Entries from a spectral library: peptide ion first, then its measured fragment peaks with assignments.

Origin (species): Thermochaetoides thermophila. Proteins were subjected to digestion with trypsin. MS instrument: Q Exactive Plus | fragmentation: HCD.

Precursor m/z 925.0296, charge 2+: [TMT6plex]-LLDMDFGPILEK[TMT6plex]
Mz 102.836 Int 8.6
Mz 120.080 Int 12.6 = F immonium
Mz 136.075 Int 14.6
Mz 149.540 Int 11.4
Mz 149.546 Int 22.2
Mz 149.552 Int 34.8
Mz 149.560 Int 38.7
Mz 149.566 Int 21.7
Mz 149.573 Int 11.3
Mz 149.579 Int 8.0
Mz 159.091 Int 31.5
Mz 173.471 Int 17.9
Mz 227.102 Int 7.5
Mz 230.169 Int 100.0 = cleaved tag
Mz 248.180 Int 15.7
Mz 315.259 Int 12.7 = a1
Mz 343.253 Int 35.0 = b1
Mz 376.274 Int 67.3 = y1
Mz 442.321 Int 15.3
Mz 456.337 Int 23.1 = b2
Mz 473.328 Int 18.9
Mz 491.302 Int 15.4
Mz 505.318 Int 29.8 = y2
Mz 571.363 Int 74.2 = b3
Mz 579.297 Int 7.4
Mz 604.385 Int 14.9
Mz 618.401 Int 29.0 = y3
Mz 667.432 Int 15.6
Mz 674.798 Int 7.3
Mz 698.437 Int 8.8
Mz 702.404 Int 9.5 = b4
Mz 780.517 Int 7.6
Mz 812.376 Int 14.7
Mz 812.880 Int 16.0
Mz 817.431 Int 67.7 = b5
Mz 824.412 Int 10.8
Mz 828.537 Int 30.4 = y5
Mz 851.556 Int 33.4
Mz 885.559 Int 38.7 = y6
Mz 895.449 Int 9.9
Mz 907.079 Int 16.0
Mz 917.028 Int 12.4
Mz 964.498 Int 27.0 = b6
Mz 966.605 Int 9.2
Mz 989.460 Int 8.3
Mz 1021.521 Int 34.4 = b7
Mz 1032.628 Int 43.3 = y7
Mz 1037.638 Int 12.8
Mz 1062.528 Int 9.4
Mz 1063.175 Int 7.7
Mz 1147.657 Int 13.1 = y8
Mz 1150.715 Int 8.1
Mz 1203.665 Int 8.0 = a9
Mz 1231.653 Int 13.9 = b9
Mz 1278.696 Int 24.1 = y9
Mz 1279.694 Int 24.5 = y9 isotope
Mz 1344.737 Int 9.6 = b10
Mz 1393.726 Int 13.7 = y10
Mz 1411.667 Int 11.6
Mz 1473.794 Int 12.9 = b11
Mz 1506.804 Int 11.0 = y11
Mz 1691.924 Int 16.4
Mz 1693.924 Int 14.2
Mz 1694.925 Int 19.6
Posterior probability: 99%

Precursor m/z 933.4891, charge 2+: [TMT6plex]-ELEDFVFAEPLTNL
Mz 106.944 Int 2.5
Mz 120.080 Int 21.0 = F immonium
Mz 145.516 Int 1.6
Mz 173.463 Int 4.4
Mz 173.473 Int 2.6
Mz 183.149 Int 18.3 = internal PL-CO
Mz 187.107 Int 1.6
Mz 191.117 Int 2.5 = internal FA-CO
Mz 201.086 Int 3.3 = internal AE
Mz 211.144 Int 18.3 = internal PL
Mz 212.091 Int 2.5
Mz 215.138 Int 3.1 = internal LT
Mz 216.097 Int 13.4 = internal TN
Mz 219.112 Int 5.3 = internal FA
Mz 229.118 Int 4.5 = y2-NH3
Mz 230.169 Int 2.9 = cleaved tag
Mz 246.144 Int 6.7 = y2
Mz 268.165 Int 1.6
Mz 284.160 Int 4.7
Mz 294.180 Int 11.8 = internal PLT-H2O
Mz 312.157 Int 2.6
Mz 312.191 Int 14.7 = internal PLT
Mz 329.181 Int 3.1 = y3-H2O
Mz 330.165 Int 7.0 = y3-NH3
Mz 347.191 Int 10.1 = y3
Mz 348.154 Int 3.5 = internal FAE
Mz 359.212 Int 6.4 = b1
Mz 405.212 Int 2.4
Mz 408.223 Int 3.3
Mz 409.206 Int 5.7
Mz 423.221 Int 1.8
Mz 426.233 Int 6.8 = internal PLTN
Mz 427.216 Int 12.1
Mz 432.220 Int 2.7
Mz 444.299 Int 1.7 = a2
Mz 472.295 Int 4.5 = b2
Mz 481.754 Int 8.7
Mz 512.306 Int 3.0
Mz 522.291 Int 1.7
Mz 539.317 Int 6.6 = y5-H2O
Mz 540.300 Int 5.7 = y5-NH3
Mz 555.287 Int 6.0
Mz 557.328 Int 24.8 = y5
Mz 590.807 Int 2.2
Mz 601.338 Int 8.4 = b3
Mz 715.364 Int 2.5
Mz 716.365 Int 47.8 = b4
Mz 731.465 Int 2.0
Mz 835.439 Int 5.9 = a5
Mz 862.433 Int 2.8
Mz 863.433 Int 66.1 = b5
Mz 944.492 Int 3.0 = b6-H2O
Mz 961.500 Int 4.3
Mz 962.501 Int 100.0 = b6
Mz 1081.576 Int 5.8 = a7
Mz 1091.562 Int 1.9 = b7-H2O
Mz 1108.564 Int 1.6
Mz 1109.569 Int 43.7 = b7
Mz 1152.615 Int 2.4 = a8
Mz 1179.604 Int 1.6
Mz 1180.605 Int 37.2 = b8
Mz 1281.653 Int 6.6 = a9
Mz 1308.648 Int 1.9
Mz 1309.648 Int 50.5 = b9
Posterior probability: 99%